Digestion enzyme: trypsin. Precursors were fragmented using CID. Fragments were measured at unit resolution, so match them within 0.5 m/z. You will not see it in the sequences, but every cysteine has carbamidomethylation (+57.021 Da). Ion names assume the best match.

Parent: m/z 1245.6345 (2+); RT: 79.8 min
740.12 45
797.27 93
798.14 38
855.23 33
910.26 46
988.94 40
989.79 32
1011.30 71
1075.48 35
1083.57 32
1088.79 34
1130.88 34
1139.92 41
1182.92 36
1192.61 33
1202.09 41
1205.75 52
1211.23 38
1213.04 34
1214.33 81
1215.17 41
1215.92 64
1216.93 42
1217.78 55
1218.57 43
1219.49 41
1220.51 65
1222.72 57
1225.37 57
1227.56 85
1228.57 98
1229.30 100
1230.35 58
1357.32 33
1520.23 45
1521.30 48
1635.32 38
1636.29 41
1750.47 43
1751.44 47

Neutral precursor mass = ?
M = (m/z − 1.00728) × 2 = 2489.254 Da.

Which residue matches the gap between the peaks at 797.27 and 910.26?
Peak-to-peak difference 112.99; matches leucine or isoleucine (L/I), residue mass 113.08.

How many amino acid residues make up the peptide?
22 residues in total.

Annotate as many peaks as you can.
{"797.27": "y7", "910.26": "y8", "1011.30": "y9", "1229.30": "y11", "1357.32": "y12", "988.94": "y17^2+", "855.23": "b8", "740.12": "y6 or b7", "1750.47": "y15 or b16", "798.14": "y7 13C", "1230.35": "y11 13C"}

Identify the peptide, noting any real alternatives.
VIEGDLLDDYQSMTIGFHVIPK, firm